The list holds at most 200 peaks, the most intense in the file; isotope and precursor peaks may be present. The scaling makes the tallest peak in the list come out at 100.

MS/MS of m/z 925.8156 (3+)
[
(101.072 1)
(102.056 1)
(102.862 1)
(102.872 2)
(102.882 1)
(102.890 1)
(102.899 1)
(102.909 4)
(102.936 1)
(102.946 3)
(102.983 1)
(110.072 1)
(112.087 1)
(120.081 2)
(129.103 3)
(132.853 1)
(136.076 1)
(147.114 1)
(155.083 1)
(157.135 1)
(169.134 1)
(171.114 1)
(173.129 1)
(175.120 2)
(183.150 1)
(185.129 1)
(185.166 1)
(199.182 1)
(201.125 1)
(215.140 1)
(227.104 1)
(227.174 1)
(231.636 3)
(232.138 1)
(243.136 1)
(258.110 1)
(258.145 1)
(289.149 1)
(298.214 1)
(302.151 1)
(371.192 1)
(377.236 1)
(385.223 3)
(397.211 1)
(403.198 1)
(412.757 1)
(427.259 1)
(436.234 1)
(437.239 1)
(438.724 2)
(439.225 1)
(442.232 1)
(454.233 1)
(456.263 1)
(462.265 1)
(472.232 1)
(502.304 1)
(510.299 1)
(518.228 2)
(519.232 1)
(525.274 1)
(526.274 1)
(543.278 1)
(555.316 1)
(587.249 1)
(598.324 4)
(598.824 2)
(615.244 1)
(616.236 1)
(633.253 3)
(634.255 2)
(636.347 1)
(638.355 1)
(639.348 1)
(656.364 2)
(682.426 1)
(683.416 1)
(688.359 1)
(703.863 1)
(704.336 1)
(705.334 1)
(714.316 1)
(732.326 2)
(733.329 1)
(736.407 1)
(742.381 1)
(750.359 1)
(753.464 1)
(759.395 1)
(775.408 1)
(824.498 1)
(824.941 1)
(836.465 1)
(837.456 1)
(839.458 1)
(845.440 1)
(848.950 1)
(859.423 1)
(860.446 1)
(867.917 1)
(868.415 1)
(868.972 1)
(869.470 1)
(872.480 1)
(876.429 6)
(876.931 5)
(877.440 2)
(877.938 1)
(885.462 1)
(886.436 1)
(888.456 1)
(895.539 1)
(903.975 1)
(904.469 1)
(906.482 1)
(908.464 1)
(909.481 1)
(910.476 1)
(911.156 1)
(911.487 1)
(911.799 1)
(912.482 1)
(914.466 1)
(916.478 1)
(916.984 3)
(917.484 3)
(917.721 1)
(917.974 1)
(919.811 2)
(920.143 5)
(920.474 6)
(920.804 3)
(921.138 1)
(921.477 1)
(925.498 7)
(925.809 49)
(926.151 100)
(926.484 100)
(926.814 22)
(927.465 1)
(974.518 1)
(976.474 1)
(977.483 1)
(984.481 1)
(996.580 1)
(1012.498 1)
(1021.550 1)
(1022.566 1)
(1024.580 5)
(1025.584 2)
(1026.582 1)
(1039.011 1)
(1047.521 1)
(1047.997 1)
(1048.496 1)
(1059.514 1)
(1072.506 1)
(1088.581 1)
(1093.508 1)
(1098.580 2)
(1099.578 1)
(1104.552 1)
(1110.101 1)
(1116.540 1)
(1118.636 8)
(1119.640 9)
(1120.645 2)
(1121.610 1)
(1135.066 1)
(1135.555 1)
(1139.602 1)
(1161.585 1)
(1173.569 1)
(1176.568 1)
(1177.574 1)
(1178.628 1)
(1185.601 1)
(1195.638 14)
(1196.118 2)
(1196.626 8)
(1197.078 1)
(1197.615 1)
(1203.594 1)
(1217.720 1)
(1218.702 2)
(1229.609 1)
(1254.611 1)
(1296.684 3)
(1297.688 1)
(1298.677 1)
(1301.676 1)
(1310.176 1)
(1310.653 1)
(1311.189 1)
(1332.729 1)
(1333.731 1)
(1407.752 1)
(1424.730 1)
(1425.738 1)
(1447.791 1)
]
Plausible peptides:
1) RLDALLAAAEPGVTGFSTEGLEDMRR (high)
Modified residues: none
Matched intensity: 64%
Cleavages seen: 12 of 25
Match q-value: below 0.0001
Protein: Mce/MlaD domain-containing protein (DVU_0610, Q72EG8)
Residues: 243-268
Organism: Nitratidesulfovibrio vulgaris
Observed mass: 2774.425 Da
Fragment annotation:
ion	m/z
y1	175.120
y3	462.265
y3²⁺	231.636
y4²⁺	289.149
y7	876.429
y7²⁺	438.724
y18²⁺	976.474
y20²⁺	1047.521
y23²⁺	1196.118
y25²⁺	1310.176
b3	385.223
b4	456.263
b6	682.426
b7	753.464
b7²⁺	377.236
b8	824.498
b8²⁺	412.757
b9	895.539
b10	1024.580
y7-NH3	859.423
y16-NH3²⁺	867.917
y20-NH3²⁺	1039.011
y25-NH3²⁺	1301.676
p-H2O³⁺	919.811
p-NH3³⁺	920.143
p³⁺	925.809
int(GVT)	258.145
imm E	102.056
imm R-NH3	112.087
imm F	120.081
y3²⁺ iso1	232.138
y7²⁺ iso1	439.225
y16-NH3²⁺ iso1	868.415
y7 iso1	877.440
p-NH3³⁺ iso1	920.474
p-NH3³⁺ iso2	920.804
p-NH3³⁺ iso3	921.138
p³⁺ iso1	926.151
p³⁺ iso2	926.484
p³⁺ iso3	926.814
b10 iso1	1025.584
b10 iso2	1026.582
Probable co-eluting peptide: IALEQTPPELAADIVDR/2 at m/z 926.00, with b2 185.129, b3 298.214, b4 427.259, y4 502.304, b5 555.316, b6 656.364, y10 1098.580, y11 1195.638, y12 1296.684

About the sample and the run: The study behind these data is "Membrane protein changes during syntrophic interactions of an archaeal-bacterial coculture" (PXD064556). Species in the dataset: Nitratidesulfovibrio vulgaris str. Hildenborough and Methanococcus maripaludis S2. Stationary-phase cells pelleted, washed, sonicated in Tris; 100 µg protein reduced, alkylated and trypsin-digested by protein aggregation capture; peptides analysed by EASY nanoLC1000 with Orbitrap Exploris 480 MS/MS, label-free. Experimental condition: material: whole cells; medium: CCMA medium, anaerobic, 37 °C; time: stationary phase. Digested with trypsin. The instrument in this experiment was Orbitrap Exploris 480; ions were fragmented by HCD.